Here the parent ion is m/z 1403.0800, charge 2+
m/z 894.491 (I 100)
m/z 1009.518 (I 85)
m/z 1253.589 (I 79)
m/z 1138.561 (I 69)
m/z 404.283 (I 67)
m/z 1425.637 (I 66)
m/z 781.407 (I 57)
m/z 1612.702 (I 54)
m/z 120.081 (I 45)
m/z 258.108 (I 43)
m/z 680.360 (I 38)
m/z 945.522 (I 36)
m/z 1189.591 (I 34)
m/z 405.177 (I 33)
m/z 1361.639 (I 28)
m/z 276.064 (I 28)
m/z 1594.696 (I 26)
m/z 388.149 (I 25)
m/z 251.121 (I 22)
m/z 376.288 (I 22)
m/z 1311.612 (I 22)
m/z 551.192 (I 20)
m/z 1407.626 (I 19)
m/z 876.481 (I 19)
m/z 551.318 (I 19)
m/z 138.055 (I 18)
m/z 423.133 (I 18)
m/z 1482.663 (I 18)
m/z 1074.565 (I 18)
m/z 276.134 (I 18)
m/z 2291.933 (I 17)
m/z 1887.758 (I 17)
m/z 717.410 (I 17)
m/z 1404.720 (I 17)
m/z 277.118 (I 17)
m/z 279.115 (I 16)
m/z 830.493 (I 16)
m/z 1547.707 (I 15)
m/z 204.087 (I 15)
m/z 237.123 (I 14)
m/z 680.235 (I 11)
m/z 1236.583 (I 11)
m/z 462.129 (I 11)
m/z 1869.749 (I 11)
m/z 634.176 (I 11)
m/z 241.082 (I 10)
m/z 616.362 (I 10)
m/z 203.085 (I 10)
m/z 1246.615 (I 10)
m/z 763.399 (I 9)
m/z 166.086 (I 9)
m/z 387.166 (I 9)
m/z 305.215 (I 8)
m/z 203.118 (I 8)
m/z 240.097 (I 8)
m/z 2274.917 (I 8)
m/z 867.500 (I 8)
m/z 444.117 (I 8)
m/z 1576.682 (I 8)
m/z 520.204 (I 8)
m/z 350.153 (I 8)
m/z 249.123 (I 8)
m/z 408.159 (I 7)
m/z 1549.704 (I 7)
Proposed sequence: (+304.21)-VM(+15.99)ETLDEDGDGEC(+57.02)DFQEFMAF
Estimated confidence: very strong, 99%
Close rivals: none close
Modified residues: a TMTpro tag on the N-terminus, oxidation on M2 and carbamidomethylation on C13
Calculated monoisotopic mass: 2804.1464 Da
Share of listed intensity explained: 79%
Bond coverage: 12 of 20
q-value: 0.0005
Protein match: Protein S100-B (S100b, P04631)
Location: 57-77
Protein's organism: Rattus norvegicus
Specificity: one end was not made by the enzyme
Assigned peaks: y1 +F at 166.086 | y2 +A at 237.123 | b1 +(+304.21)-V at 404.283 | b2 +M(+15.99) at 551.318 | b3 +E at 680.360 | b4 +T at 781.407 | b5 +L at 894.491 | b6 +D at 1009.518 | b7 +E at 1138.561 | b8 +D at 1253.589 | b10 +GD at 1425.637 | b11 +G at 1482.663 | y3-H2O at 350.153 | b3-CH4SO at 616.362 | b4-CH4SO at 717.410 | b4-H2O at 763.399 | b5-CH4SO at 830.493 | b5-H2O at 876.481 | b6-CH4SO at 945.522 | b7-CH4SO at 1074.565 | b8-CH4SO at 1189.591 | b9-CH4SO at 1246.615 | b10-CH4SO at 1361.639 | b10-H2O at 1407.626 | b12-CH4SO at 1547.707 | a1 at 376.288 | internal-MA at 203.085 | internal-QE-H2O at 240.097 | internal-EF-CO at 249.123 | internal-FM-CO at 251.121 | internal-QE at 258.108 | internal-C(+57.02)D at 276.064 | internal-FQ at 276.134 | internal-EF at 277.118 | internal-FM at 279.115 | internal-FQE-H2O at 387.166 | internal-FQE at 405.177 | internal-EFM at 408.159 | internal-C(+57.02)DF at 423.133 | internal-DGEC(+57.02) at 462.129 | internal-DFQE at 520.204 | internal-C(+57.02)DFQ at 551.192 | immonium F at 120.081 | intact tag at 305.215

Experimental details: Organism: Rattus norvegicus. Conditions of this sample: material: hippocampus; time: aged (70 weeks old at start); tmt mix: ethanol gavage and water gavage rats; fraction: 5. The sample was digested using trypsin. MS instrument: Q Exactive HF.